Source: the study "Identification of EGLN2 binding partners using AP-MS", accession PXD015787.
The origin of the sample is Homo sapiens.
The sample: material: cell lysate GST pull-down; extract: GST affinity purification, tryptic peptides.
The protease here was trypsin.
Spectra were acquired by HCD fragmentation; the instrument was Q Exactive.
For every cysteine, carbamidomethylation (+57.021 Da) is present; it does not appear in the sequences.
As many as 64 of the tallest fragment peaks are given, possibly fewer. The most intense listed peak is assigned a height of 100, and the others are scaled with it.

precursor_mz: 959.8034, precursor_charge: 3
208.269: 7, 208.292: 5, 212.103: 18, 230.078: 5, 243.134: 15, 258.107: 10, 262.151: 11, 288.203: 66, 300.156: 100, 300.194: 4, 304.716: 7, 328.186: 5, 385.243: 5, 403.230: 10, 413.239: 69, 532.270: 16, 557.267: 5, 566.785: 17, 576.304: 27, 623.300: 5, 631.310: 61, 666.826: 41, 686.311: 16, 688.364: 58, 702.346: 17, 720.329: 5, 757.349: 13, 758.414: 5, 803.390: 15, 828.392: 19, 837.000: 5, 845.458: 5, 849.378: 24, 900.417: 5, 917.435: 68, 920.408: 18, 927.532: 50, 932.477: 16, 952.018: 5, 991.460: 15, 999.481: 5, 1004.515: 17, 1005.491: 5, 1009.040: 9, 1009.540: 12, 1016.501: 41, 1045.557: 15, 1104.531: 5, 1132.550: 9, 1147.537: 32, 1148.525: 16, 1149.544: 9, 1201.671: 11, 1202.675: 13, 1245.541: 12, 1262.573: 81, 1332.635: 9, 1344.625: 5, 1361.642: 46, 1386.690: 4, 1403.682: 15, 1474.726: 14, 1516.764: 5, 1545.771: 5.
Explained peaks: 230.08 is internal ND, 243.13 is b2, 258.11 is internal QE, 288.20 is y2, 300.16 is b3, 328.19 is internal LVD, 385.24 is a4, 403.23 is y3, 413.24 is b4, 532.27 is y4, 566.79 is b10^2, 576.30 is b5, 631.31 is b11^2, 666.83 is b12^2, 688.36 is y6, 702.35 is b13^2, 803.39 is y7, 900.42 is y8-NH3, 917.44 is y8, 999.48 is y9-NH3, 1004.52 is b9, 1016.50 is y9, 1147.54 is y10, 1245.54 is y11-NH3, 1262.57 is y11, 1332.64 is b12, 1344.63 is y12-NH3, 1361.64 is y12, 1403.68 is b13, 1474.73 is y13, 1516.76 is b14, 1545.77 is y14
Peptide: [Formyl]-TLGLYGKDQQEAALVDMVNDGVEDLR, probability 0.90
Chemical formula: C122H197N33O45S; Theoretical neutral mass: 2876.3862 Da; Error: +0.8 ppm; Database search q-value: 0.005; Protein match: Glutathione S-transferase P (GSTP1, P09211); Taxon: Homo sapiens